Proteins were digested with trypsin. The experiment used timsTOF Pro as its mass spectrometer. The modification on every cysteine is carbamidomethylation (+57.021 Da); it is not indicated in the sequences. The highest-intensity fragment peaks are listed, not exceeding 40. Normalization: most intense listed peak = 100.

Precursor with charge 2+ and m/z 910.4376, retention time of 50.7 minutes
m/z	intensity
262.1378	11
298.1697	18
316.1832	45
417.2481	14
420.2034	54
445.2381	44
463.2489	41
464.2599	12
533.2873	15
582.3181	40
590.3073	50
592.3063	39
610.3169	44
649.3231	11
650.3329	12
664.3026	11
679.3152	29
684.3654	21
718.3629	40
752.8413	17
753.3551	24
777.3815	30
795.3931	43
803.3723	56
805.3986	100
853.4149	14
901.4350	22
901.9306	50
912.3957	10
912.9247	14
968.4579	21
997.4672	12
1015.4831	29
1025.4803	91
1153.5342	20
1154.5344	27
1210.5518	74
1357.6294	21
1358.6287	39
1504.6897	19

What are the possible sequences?
TLTFFGQGYSQGLGTDK
Confidence: 99%

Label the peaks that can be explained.
262.1378 is y(2)+, 298.1697 is b(3)-H2O+, 316.1832 is b(3)+, 420.2034 is y(4)+, 445.2381 is b(4)-H2O+, 463.2489 is b(4)+, 533.2873 is y(5)+, 582.3181 is a(5)+, 590.3073 is y(6)+, 592.3063 is b(5)-H2O+, 610.3169 is b(5)+, 649.3231 is b(6)-H2O+, 679.3152 is y(13)++, 718.3629 is y(7)+, 752.8413 is y(14)++, 777.3815 is b(7)-H2O+, 795.3931 is b(7)+, 803.3723 is y(15)++, 805.3986 is y(8)+, 901.4350 is parent-H2O++, 901.9306 is parent-NH3++, 968.4579 is y(9)+, 997.4672 is b(9)-H2O+, 1015.4831 is b(9)+, 1025.4803 is y(10)+, 1153.5342 is y(11)+, 1154.5344 is y(11)+ 13C, 1210.5518 is y(12)+, 1357.6294 is y(13)+, 1504.6897 is y(14)+

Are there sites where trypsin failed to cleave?
No missed cleavages.

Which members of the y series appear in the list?
y2, y4, y5, y6, y7, y8, y9, y10, y11, y12, y13, y14 and y15.